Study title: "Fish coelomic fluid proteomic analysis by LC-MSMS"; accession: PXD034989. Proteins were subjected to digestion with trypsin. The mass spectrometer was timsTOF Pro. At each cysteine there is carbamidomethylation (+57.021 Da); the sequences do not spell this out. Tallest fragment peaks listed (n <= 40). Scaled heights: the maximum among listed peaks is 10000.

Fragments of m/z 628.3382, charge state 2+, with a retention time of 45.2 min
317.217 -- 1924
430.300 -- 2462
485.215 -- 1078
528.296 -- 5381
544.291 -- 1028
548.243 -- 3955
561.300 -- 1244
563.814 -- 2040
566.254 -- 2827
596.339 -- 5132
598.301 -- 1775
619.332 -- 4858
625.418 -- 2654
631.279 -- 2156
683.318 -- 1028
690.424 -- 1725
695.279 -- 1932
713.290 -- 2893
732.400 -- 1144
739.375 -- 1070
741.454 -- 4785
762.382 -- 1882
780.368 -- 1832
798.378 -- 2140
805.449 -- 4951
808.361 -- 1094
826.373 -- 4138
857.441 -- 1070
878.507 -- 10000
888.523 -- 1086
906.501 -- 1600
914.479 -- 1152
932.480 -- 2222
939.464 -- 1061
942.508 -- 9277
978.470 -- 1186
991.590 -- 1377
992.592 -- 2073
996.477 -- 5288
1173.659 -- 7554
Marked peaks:
317.217	y3 +GLK
430.300	y4 +L
690.424	y6 +M(+15.99)L
805.449	y7 +D
942.508	y8 +H
528.296	y9^2 +L
563.814	y10^2 +A
566.254	b5
713.290	b6 +M(+15.99)
826.373	b7 +L
939.464	b8 +L
996.477	b9 +G
878.507	y8-CH4SO
991.590	y9-CH4SO
548.243	b5-H2O
695.279	b6-H2O
808.361	b7-H2O
932.480	b9-CH4SO
978.470	b9-H2O
798.378	a7
596.339	prec-CH4SO^2
619.332	prec-H2O^2
Match: EALHDM(+15.99)LLGLK
Confidence: 0.99
Formula: C55H94N14O17S
Theoretical neutral mass: 1254.6642 Da
Precursor mass error: -1.9 ppm
Neutral mass: 1254.662 Da
Order not shown by the fragments: L10-K11